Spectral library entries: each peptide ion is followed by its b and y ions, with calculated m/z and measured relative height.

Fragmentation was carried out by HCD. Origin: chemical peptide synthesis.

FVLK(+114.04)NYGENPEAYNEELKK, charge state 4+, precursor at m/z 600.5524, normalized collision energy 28
<p m="147.113" h="8"/> = y1
<p m="247.144" h="55"/> = b2
<p m="275.208" h="7"/> = y2
<p m="301.687" h="1"/> = b4 2+
<p m="358.708" h="2"/> = b5 2+
<p m="360.228" h="6"/> = b3
<p m="380.714" h="2"/> = y6 2+
<p m="388.292" h="5"/> = y3
<p m="407.543" h="14"/> = y10 3+
<p m="440.240" h="3"/> = b6 2+
<p m="462.245" h="6"/> = y7 2+
<p m="497.764" h="10"/> = y8 2+
<p m="517.334" h="6"/> = y4
<p m="533.272" h="2"/> = b8 2+
<p m="562.285" h="6"/> = y9 2+
<p m="590.293" h="5"/> = b9 2+
<p m="610.812" h="100"/> = y10 2+
<p m="646.377" h="6"/> = y5
<p m="667.833" h="35"/> = y11 2+
<p m="680.660" h="18"/> = y16 3+
<p m="703.341" h="2"/> = b11 2+
<p m="716.409" h="10"/> = b5
<p m="718.355" h="71"/> = y17 3+
<p m="732.354" h="12"/> = y12 2+
<p m="751.378" h="8"/> = y18 3+
<p m="760.420" h="17"/> = y6
<p m="760.865" h="50"/> = y13 2+
<p m="820.391" h="8"/> = b13 2+
<p m="842.397" h="20"/> = y14 2+
<p m="879.472" h="5"/> = b6
<p m="899.418" h="28"/> = y15 2+
<p m="923.483" h="18"/> = y7
<p m="994.520" h="33"/> = y8
<p m="1020.487" h="6"/> = y16 2+
<p m="1065.536" h="3"/> = b8
<p m="1123.563" h="8"/> = y9
<p m="1179.579" h="3"/> = b9
<p m="1220.616" h="14"/> = y10

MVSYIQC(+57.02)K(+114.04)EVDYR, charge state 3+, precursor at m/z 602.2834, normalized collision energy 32
<p m="175.119" h="17"/> = y1
<p m="231.116" h="21"/> = b2
<p m="318.148" h="6"/> = b3
<p m="338.182" h="100"/> = y2
<p m="453.209" h="24"/> = y3
<p m="462.233" h="2"/> = y6 2+
<p m="542.248" h="8"/> = y7 2+
<p m="552.278" h="15"/> = y4
<p m="594.296" h="6"/> = b5
<p m="606.277" h="6"/> = y8 2+
<p m="662.819" h="12"/> = y9 2+
<p m="681.320" h="33"/> = y5
<p m="744.351" h="4"/> = y10 2+
<p m="787.867" h="7"/> = y11 2+
<p m="923.458" h="22"/> = y6
<p m="1083.489" h="49"/> = y7
<p m="1211.547" h="40"/> = y8
<p m="1324.631" h="11"/> = y9

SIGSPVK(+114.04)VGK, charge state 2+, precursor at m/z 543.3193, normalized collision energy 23
<p m="147.113" h="1"/> = y1
<p m="201.123" h="41"/> = b2
<p m="204.134" h="7"/> = y2
<p m="258.145" h="10"/> = b3
<p m="303.203" h="6"/> = y3
<p m="345.177" h="23"/> = b4
<p m="371.235" h="14"/> = y6 2+
<p m="414.751" h="4"/> = y7 2+
<p m="443.261" h="38"/> = y8 2+
<p m="499.803" h="4"/> = y9 2+
<p m="541.298" h="1"/> = b6
<p m="545.341" h="5"/> = y4
<p m="644.409" h="2"/> = y5
<p m="741.462" h="61"/> = y6
<p m="783.436" h="4"/> = b7
<p m="828.494" h="10"/> = y7
<p m="882.504" h="6"/> = b8
<p m="885.515" h="100"/> = y8
<p m="939.526" h="1"/> = b9

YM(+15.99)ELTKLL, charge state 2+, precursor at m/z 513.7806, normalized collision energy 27
<p m="132.102" h="38"/> = y1
<p m="245.186" h="31"/> = y2
<p m="311.106" h="59"/> = b2
<p m="373.281" h="17"/> = y3
<p m="391.691" h="10"/> = b6 2+
<p m="432.249" h="20"/> = y7 2+
<p m="440.149" h="29"/> = b3
<p m="448.233" h="26"/> = b7 2+
<p m="474.329" h="22"/> = y4
<p m="553.233" h="21"/> = b4
<p m="587.413" h="23"/> = y5
<p m="654.280" h="22"/> = b5
<p m="716.455" h="100"/> = y6
<p m="782.375" h="31"/> = b6
<p m="863.491" h="27"/> = y7
<p m="895.459" h="37"/> = b7

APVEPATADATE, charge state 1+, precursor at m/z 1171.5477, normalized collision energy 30
<p m="169.097" h="16"/> = b2
<p m="249.108" h="5"/> = y2
<p m="268.166" h="13"/> = b3
<p m="397.208" h="57"/> = b4
<p m="494.261" h="14"/> = b5
<p m="565.298" h="23"/> = b6
<p m="607.257" h="6"/> = y6
<p m="666.346" h="19"/> = b7
<p m="737.383" h="13"/> = b8
<p m="775.347" h="100"/> = y8
<p m="852.410" h="20"/> = b9
<p m="904.389" h="5"/> = y9
<p m="923.447" h="8"/> = b10
<p m="1024.495" h="9"/> = b11

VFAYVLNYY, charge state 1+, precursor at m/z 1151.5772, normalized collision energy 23
<p m="247.144" h="2"/> = b2
<p m="318.181" h="10"/> = b3
<p m="345.145" h="8"/> = y2
<p m="459.187" h="6"/> = y3
<p m="481.245" h="59"/> = b4
<p m="572.271" h="19"/> = y4
<p m="580.313" h="77"/> = b5
<p m="671.340" h="18"/> = y5
<p m="693.397" h="69"/> = b6
<p m="807.440" h="55"/> = b7
<p m="834.403" h="13"/> = y6
<p m="905.440" h="7"/> = y7
<p m="970.503" h="100"/> = b8

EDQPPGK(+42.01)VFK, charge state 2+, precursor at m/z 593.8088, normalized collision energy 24
<p m="147.113" h="4"/> = y1
<p m="245.077" h="3"/> = b2
<p m="294.181" h="6"/> = y2
<p m="359.218" h="6"/> = y6 2+
<p m="373.135" h="18"/> = b3
<p m="393.250" h="4"/> = y3
<p m="407.745" h="57"/> = y7 2+
<p m="471.774" h="2"/> = y8 2+
<p m="563.355" h="1"/> = y4
<p m="620.377" h="6"/> = y5
<p m="717.429" h="35"/> = y6
<p m="814.482" h="100"/> = y7
<p m="942.541" h="1"/> = y8